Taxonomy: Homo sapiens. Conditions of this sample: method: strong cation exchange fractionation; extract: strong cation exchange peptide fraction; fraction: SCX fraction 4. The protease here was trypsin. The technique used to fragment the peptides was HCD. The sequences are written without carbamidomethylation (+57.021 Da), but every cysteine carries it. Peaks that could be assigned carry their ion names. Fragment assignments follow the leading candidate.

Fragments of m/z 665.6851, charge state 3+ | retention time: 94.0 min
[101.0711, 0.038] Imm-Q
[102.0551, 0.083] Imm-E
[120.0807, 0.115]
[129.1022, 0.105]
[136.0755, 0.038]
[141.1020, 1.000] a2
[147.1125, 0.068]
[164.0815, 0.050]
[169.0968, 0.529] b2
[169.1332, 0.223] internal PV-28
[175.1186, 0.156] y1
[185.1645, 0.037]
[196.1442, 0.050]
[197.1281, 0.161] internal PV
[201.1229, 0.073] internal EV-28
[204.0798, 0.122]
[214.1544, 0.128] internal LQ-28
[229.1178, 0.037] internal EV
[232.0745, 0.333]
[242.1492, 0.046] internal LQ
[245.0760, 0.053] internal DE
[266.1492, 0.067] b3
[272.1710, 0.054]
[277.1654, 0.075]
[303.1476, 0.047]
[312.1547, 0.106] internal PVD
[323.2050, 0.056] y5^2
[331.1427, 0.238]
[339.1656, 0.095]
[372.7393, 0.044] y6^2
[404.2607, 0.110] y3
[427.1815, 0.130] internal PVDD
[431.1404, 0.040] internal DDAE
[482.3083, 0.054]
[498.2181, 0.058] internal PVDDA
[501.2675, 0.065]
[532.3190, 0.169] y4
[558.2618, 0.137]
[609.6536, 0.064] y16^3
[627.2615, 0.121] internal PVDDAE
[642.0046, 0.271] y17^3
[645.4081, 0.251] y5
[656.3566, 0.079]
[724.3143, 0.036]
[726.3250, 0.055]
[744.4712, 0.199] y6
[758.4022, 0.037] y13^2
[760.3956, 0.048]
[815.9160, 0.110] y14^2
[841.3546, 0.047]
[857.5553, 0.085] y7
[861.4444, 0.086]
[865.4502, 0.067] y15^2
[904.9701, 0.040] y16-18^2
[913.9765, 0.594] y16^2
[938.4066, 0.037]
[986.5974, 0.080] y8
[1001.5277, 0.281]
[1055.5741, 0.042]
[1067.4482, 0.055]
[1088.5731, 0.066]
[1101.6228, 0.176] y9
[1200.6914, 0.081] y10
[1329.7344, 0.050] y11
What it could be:
1. APPVDDAEVDELVLQTKR [0.99]
Molecular formula: C86H143N23O31
Monoisotopic mass: 1994.0320 Da
Precursor mass error: +0.7 ppm
Cleavages seen: 15 of 17
Protein match: Tyrosine-protein kinase BAZ1B (BAZ1B, Q9UIG0)
Protein positions: 1319-1336
Organism: Homo sapiens
Order taken from the database: D6-A7, T16-K17